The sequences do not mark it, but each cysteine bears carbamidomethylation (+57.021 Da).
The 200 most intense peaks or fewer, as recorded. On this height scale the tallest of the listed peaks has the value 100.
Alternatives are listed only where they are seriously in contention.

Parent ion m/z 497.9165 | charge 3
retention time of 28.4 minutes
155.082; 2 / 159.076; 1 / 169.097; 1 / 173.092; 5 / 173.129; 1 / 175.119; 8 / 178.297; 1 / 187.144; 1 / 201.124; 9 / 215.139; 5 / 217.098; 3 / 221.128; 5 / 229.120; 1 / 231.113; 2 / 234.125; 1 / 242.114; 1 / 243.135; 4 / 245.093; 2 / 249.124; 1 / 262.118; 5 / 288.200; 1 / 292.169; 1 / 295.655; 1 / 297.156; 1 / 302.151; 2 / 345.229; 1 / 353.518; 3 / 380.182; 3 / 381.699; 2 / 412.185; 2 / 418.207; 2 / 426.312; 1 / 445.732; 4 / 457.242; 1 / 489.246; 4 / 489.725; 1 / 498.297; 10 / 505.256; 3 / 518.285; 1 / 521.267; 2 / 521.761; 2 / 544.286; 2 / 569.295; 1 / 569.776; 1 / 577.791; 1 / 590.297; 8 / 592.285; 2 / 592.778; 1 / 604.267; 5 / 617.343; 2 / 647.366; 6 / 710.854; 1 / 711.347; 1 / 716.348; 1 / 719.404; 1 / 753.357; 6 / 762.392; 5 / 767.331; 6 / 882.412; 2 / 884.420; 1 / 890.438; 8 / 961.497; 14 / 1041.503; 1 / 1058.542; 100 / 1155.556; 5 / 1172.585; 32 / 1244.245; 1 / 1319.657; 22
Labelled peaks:
175.119: y1 +R
288.200: y2 +I
345.229: y3 +G
505.256: y4 +C
647.366: y5 +K(me)
762.392: y6 +D
381.699: y6^2+
445.732: y7^2+ +Q
961.497: y8 +A
1058.542: y9 +P
1172.585: y10 +N
1319.657: y11 +F
710.854: y12^2+ +T
173.092: b2 +AT
1041.503: y9-NH3
521.267: y9-NH3^2+
1155.556: y10-NH3
577.791: y10-H2O^2+
155.082: b2-H2O
302.151: b3-H2O
292.169: a3
169.097: internal PA
221.128: internal TF-CO
231.113: internal TF-H2O
234.125: internal FN-CO
249.124: internal TF
262.118: internal FN
297.156: internal PAQ
412.185: internal PAQD
457.242: internal AQDK(me)
Suggested sequence: ATFNPAQDK(me)CGIR
Estimated confidence: 90%
Modifications: methylation on K9 | Molecular formula: C63H102N20O20S | Precursor error: -1.6 ppm | Intensity explained: 69% | Bond coverage: 12 of 12 | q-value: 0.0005 | Order not fixed by the main ion series: none

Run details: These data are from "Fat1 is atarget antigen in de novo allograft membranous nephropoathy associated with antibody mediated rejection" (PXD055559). The sample was taken from Homo sapiens. Experimental condition: material: kidney allograft glomeruli (laser-microdissected, FFPE). Digestion was done with trypsin. The measurements were made on Q Exactive.